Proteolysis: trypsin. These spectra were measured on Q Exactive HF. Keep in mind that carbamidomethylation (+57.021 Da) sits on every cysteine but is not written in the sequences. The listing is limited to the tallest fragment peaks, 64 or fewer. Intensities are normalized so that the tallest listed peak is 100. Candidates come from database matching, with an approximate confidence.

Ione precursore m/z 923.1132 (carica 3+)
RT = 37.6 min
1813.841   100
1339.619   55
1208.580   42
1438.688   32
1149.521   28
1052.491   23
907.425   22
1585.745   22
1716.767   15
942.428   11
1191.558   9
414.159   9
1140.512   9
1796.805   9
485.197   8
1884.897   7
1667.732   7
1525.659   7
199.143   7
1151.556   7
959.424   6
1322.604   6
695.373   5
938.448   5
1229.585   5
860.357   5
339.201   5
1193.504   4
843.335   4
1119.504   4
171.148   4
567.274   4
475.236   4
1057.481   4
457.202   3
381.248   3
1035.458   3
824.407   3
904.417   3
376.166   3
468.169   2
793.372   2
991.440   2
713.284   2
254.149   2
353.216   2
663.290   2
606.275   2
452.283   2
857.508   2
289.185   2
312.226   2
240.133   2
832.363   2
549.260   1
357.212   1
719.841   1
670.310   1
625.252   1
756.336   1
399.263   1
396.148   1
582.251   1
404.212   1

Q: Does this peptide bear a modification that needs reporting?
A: None to report.

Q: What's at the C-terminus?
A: It is lysine (K).

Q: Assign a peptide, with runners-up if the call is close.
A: VVISAPSNDAPMFVMGVNNEKYDAAK
Estimated confidence: near certain, 99%

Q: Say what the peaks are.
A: 171.148: a2, 199.143: b2, 289.185: y3, 312.226: b3, 376.166: PMF internal, 381.248: b4-H2O, 399.263: b4, 404.212: y4, 414.159: PSND internal, 452.283: b5-H2O, 457.202: VNNE internal, 475.236: PMFV internal, 485.197: PSNDA internal, 549.260: y5-H2O, 567.274: y5, 582.251: PSNDAP internal, 606.275: PMFVM internal, 663.290: PMFVMG internal, 670.310: y12++, 695.373: y6, 719.841: y13++, 793.372: y14++, 824.407: y7, 907.425: y16++, 938.448: y8, 991.440: y18-H2O++, 1035.458: y9-NH3, 1052.491: y9, 1057.481: y19++, 1140.512: y21-H2O++, 1149.521: y21++, 1151.556: y10, 1191.558: y11-NH3, 1208.580: y11, 1322.604: y12-NH3, 1339.619: y12, 1438.688: y13, 1585.745: y14, 1796.805: y16-NH3, 1813.841: y16, 1884.897: y17

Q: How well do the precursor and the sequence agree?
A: m/z calculated: 923.1192. Resulting error: -6.5 ppm.

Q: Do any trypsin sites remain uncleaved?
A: 1 left uncut: after K21.

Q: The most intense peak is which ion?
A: Ion: y16. m/z: 1813.841. Corresponds to the last 16 residues (PMFVMGVNNEKYDAAK), charge 1+.